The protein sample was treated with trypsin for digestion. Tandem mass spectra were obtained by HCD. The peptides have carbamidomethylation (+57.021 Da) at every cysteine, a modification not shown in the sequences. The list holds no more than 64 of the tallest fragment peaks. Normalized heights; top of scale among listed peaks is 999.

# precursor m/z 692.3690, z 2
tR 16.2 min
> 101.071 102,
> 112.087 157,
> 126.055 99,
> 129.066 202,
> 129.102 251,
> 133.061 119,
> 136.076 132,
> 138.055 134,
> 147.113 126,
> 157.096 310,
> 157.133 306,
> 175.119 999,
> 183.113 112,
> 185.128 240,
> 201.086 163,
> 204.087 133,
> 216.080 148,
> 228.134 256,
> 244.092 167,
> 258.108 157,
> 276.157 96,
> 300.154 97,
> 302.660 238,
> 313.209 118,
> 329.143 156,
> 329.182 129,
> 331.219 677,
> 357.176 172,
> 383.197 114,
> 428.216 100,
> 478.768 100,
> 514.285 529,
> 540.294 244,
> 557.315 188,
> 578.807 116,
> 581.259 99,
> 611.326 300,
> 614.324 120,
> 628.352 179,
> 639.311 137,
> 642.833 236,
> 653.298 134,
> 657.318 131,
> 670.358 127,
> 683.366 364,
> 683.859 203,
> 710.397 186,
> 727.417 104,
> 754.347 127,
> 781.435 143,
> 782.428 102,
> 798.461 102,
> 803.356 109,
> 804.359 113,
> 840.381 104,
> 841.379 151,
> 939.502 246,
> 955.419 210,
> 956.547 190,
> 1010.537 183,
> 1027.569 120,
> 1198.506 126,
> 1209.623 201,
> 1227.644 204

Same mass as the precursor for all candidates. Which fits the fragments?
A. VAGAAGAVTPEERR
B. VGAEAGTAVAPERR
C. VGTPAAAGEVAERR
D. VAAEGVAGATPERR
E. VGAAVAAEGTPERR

(B)
The counts of b and y ions that match are 6 for A, 19 for B, 7 for C, 7 for D and 10 for E.

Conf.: very high, 99%
Peaks accounted for: 175.119 (y1), 331.219 (y2), 557.315 (y4), 628.352 (y5), 727.417 (y6), 798.461 (y7), 478.768 (y9²⁺), 1027.569 (y10), 514.285 (y10²⁺), 578.807 (y11²⁺), 1227.644 (y12), 614.324 (y12²⁺), 642.833 (y13²⁺), 157.096 (b2), 228.134 (b3), 357.176 (b4), 428.216 (b5), 657.318 (b8), 1209.623 (b13), 313.209 (y2-H2O), 540.294 (y4-NH3), 611.326 (y5-NH3), 710.397 (y6-NH3), 781.435 (y7-NH3), 939.502 (y9-NH3), 1010.537 (y10-NH3), 639.311 (b8-H2O), 129.102 (a2), 329.182 (a4), 683.366 (prec-H2O²⁺), 683.859 (prec-NH3²⁺), 101.071 (GA-CO internal), 129.066 (GA internal), 201.086 (AE internal), 258.108 (GAE internal), 329.143 (GAEA internal), 112.087 (immonium R-NH3)